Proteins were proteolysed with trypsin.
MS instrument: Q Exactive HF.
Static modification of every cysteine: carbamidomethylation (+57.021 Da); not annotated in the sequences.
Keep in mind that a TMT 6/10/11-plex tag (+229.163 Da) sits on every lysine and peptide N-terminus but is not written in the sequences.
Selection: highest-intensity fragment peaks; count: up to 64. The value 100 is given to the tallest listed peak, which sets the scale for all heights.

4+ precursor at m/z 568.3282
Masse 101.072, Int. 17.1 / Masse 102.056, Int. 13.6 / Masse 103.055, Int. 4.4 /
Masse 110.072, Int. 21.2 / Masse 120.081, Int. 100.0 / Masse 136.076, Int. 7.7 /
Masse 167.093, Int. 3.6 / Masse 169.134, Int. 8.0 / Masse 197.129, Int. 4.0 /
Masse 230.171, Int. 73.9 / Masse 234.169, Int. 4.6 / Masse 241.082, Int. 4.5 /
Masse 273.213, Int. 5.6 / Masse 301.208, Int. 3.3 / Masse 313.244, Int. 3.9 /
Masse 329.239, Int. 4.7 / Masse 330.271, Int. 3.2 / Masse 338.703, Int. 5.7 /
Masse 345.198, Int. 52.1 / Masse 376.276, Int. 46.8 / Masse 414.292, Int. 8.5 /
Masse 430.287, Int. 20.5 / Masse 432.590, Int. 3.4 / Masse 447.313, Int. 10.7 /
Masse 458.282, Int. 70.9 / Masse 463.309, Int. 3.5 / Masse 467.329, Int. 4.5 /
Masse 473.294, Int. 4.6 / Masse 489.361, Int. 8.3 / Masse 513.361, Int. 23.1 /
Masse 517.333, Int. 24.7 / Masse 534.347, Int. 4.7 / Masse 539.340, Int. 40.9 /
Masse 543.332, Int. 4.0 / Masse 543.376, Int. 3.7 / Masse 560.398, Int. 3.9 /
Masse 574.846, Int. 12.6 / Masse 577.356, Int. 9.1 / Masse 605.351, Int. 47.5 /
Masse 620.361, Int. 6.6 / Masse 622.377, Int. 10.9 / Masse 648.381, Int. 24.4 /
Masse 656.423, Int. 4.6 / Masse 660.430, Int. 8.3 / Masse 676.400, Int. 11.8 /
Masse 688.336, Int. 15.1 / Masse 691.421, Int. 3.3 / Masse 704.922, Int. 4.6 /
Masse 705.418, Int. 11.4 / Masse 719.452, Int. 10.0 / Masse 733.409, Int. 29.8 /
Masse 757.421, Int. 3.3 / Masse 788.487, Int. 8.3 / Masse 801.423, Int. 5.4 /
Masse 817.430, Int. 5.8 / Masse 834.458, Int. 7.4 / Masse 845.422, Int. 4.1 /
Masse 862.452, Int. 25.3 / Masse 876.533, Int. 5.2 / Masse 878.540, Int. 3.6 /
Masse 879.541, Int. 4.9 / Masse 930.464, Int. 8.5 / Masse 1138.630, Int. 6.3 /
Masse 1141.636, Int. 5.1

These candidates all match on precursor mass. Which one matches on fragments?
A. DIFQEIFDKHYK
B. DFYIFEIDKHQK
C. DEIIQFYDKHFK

A. Number of matched b and y ions: 14 for A, 2 for B and 4 for C.

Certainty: very strong
Identified fragments: 101.072 immonium Q | 102.056 immonium E | 110.072 immonium H | 120.081 immonium F | 136.076 immonium Y | 230.171 tag ion | 338.703 y3(2+) | 345.198 b1 | 376.276 y1 | 430.287 a2 | 432.590 y6(3+) | 458.282 b2 | 473.294 internal DK | 517.333 y4(2+) | 539.340 y2 | 574.846 y5(2+) | 577.356 a3 | 605.351 b3 | 620.361 internal FDK | 648.381 y6(2+) | 676.400 y3 | 704.922 y7(2+) | 705.418 a4 | 733.409 b4 | 757.421 internal FDKH | 834.458 a5 | 845.422 b5-NH3 | 862.452 b5
Likely co-fragmented peptide: ALVFQPVTELK, 3+, precursor 568.36. Ions: 414.292 b2 | 489.361 y2 | 513.361 b3 | 660.430 b4 | 719.452 y4 | 788.487 b5